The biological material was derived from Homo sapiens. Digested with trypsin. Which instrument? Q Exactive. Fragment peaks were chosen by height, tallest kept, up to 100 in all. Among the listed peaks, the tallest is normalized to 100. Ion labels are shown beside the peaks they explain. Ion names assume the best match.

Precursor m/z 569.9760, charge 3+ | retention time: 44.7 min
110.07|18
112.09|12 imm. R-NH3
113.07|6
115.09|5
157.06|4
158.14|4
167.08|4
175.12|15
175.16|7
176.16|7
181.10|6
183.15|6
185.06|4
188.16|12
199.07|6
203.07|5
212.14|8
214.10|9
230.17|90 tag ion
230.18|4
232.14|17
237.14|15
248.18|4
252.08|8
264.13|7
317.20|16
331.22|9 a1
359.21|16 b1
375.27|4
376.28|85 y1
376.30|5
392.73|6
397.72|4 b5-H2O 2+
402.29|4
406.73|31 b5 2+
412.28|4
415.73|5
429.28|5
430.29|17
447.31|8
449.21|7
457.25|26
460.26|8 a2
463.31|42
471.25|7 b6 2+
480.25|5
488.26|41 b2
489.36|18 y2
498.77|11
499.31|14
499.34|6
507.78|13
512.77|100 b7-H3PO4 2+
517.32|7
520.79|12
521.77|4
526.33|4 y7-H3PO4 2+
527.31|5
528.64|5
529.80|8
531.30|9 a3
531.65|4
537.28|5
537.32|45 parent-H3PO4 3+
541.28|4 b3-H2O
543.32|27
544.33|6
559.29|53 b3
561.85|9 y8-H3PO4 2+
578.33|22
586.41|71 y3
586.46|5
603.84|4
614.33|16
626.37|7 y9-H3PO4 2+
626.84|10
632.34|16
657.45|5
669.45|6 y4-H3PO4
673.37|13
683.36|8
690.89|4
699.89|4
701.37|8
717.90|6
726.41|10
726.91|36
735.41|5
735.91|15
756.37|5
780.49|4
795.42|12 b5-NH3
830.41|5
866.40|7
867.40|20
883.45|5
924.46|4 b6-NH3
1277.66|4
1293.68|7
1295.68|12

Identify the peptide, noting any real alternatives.
- [TMT6plex]-EEAPRET[Phospho]PIK[TMT6plex] (prob. 0.99)

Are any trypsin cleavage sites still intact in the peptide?
No cut occurred after R5, so the count is 1.